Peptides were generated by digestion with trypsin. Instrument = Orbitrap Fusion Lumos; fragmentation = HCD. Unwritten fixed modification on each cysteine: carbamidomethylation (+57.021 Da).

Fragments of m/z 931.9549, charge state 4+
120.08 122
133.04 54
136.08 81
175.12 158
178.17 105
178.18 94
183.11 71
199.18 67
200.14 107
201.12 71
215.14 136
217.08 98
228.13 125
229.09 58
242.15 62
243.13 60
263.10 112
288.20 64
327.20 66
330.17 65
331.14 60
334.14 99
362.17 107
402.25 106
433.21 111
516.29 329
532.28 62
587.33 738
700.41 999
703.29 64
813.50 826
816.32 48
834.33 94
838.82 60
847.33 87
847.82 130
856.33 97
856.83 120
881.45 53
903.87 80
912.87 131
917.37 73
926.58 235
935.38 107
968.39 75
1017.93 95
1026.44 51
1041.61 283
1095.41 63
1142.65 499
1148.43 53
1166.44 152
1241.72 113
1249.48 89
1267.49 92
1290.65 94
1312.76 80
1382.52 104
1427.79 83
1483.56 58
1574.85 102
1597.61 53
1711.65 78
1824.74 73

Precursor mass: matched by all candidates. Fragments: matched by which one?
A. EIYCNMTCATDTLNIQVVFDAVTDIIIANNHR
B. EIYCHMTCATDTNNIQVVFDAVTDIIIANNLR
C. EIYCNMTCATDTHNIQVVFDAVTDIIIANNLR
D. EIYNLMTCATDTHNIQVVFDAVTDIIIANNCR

B fits best. Matched b and y ion counts: 2 for A, 29 for B, 21 for C and 2 for D.

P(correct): 99%
Peak annotations:
- 120.08: imm. F
- 133.04: imm. C(cam)
- 136.08: imm. Y
- 175.12: y1
- 183.11: int. VT-18
- 200.14: int. NI-28
- 201.12: int. VT
- 215.14: a2
- 217.08: int. TD
- 228.13: int. NI
- 229.09: int. NN
- 242.15: int. IQ
- 243.13: b2
- 263.10: int. FD
- 288.20: y2
- 327.20: int. QVV
- 330.17: int. TDI
- 334.14: int. FDA
- 362.17: int. VFD
- 402.25: y3
- 433.21: int. VFDA
- 516.29: y4
- 587.33: y5
- 700.41: y6
- 703.29: b5
- 813.50: y7
- 816.32: b6-18
- 834.33: b6
- 847.33: b14-18(2+)
- 847.82: b14-17(2+)
- 856.33: b14(2+)
- 856.83: b14(2+) isotope
- 903.87: b15-18(2+)
- 912.87: b15(2+)
- 917.37: b7-18
- 926.58: y8
- 935.38: b7
- 968.39: b16-17(2+)
- 1017.93: b17-17(2+)
- 1026.44: b17(2+)
- 1041.61: y9
- 1095.41: b8
- 1142.65: y10
- 1148.43: b9-18
- 1166.44: b9
- 1241.72: y11
- 1249.48: b10-18
- 1267.49: b10
- 1312.76: y12
- 1382.52: b11
- 1427.79: y13
- 1483.56: b12
- 1574.85: y14
- 1597.61: b13
- 1711.65: b14
- 1824.74: b15